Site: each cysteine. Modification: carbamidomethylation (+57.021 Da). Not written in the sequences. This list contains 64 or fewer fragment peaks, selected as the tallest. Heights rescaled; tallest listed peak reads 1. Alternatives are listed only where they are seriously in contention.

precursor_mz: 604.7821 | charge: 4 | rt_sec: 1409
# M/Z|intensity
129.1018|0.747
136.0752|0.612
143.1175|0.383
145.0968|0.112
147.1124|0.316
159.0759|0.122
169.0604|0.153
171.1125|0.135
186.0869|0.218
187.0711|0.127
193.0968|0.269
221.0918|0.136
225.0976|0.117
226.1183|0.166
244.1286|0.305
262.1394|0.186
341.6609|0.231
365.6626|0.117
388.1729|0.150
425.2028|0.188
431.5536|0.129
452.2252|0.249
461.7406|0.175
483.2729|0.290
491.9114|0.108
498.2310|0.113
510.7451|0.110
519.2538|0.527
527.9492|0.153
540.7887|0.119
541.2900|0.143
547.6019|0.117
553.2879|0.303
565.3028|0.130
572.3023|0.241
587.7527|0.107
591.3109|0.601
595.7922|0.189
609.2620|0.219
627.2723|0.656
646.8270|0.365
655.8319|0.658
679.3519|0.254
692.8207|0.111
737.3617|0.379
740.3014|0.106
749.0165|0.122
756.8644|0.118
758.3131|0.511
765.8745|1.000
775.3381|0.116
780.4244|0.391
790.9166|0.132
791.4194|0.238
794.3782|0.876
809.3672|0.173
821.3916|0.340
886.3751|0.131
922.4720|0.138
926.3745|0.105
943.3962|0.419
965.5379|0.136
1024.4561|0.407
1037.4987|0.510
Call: ATSHTEMQGYETDGKGGIKYDK
Confidence in the match: 0.99
Mods: none | Chemical formula: C102H158N28O38S | Monoisotopic mass: 2415.1013 Da | Precursor error: -0.8 ppm | Backbone bonds with an ion: 13 of 21 | Protein match: PorT family protein (CTI18_05610, A0A2G8IBC9) | Organism: Prevotella intermedia | Precursor neutral mass: 2415.099 Da | Residues the ladder does not order: A1-T5, G14-K15, G16-K19
Peak annotations: 129.1018 is y1-H2O+, 136.0752 is Imm-Y, 145.0968 is a2+, 147.1124 is y1+, 186.0869 is int(QG), 193.0968 is int(GY-CO), 221.0918 is int(GY), 225.0976 is int(SH), 244.1286 is y2-H2O+, 262.1394 is y2+, 425.2028 is y3+, 483.2729 is y9++, 491.9114 is y13+++, 498.2310 is b5+, 540.7887 is y10++, 541.2900 is y10++ isotope, 591.3109 is y11++, 609.2620 is b6-H2O+, 627.2723 is b6+, 646.8270 is y12-H2O++, 655.8319 is y12++, 737.3617 is y13++, 740.3014 is b7-H2O+, 756.8644 is y14-H2O++, 758.3131 is b7+, 765.8745 is y14++, 780.4244 is y7+, 821.3916 is y15-NH3++, 886.3751 is b8+, 926.3745 is b9-NH3+, 943.3962 is b9+, 965.5379 is y9+
Probable co-eluting peptide: GIDKDNIYNR, 2+, precursor 604.30. Ions: 171.1125 is b2+, 452.2252 is y3+, 679.3519 is y5+, 794.3782 is y6+, 922.4720 is y7+, 1037.4987 is y8+

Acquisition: Species of origin: Prevotella intermedia ATCC 25611 = DSM 20706. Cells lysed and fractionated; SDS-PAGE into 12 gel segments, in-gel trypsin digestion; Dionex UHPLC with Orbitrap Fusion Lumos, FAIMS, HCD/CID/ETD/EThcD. The sample: strain: ATCC 25611. Proteins were proteolysed with trypsin. Spectrometer: Orbitrap Fusion Lumos.